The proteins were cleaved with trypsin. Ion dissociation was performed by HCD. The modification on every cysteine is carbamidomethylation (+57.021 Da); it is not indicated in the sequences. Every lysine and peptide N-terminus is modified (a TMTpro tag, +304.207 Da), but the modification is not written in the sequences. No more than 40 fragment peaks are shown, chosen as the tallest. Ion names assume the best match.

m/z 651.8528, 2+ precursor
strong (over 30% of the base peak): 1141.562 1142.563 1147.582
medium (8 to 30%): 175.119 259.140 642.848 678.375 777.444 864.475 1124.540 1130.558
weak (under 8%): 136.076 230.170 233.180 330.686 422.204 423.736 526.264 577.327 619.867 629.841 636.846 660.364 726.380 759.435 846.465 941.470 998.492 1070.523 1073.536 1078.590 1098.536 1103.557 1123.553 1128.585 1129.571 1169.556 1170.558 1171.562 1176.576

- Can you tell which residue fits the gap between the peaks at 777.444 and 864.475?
  The residue matching the gap of 87.031 is serine (S), residue mass 87.032.

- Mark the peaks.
  175.12 → y1
526.26 → y4
726.38 → y6
941.47 → y8
577.33 → b3
678.38 → b4
777.44 → b5
864.48 → b6
1128.59 → b8
259.14 → y2-17
422.20 → y3-17
660.36 → b4-18
759.44 → b5-18
846.47 → b6-18
642.85 → parent-18^2
136.08 → imm. Y

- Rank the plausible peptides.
  GSQTVSYTR 99%

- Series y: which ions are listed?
  y1, y4, y6 and y8.

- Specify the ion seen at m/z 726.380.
  The peak at m/z 726.380 is assigned to y6, which represents the last 6 residues (TVSYTR), charge 1+.

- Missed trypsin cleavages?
  There are none.

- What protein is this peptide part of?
  Mucin-2 (Fcgbp, E9Q9C6), residues 497 to 505.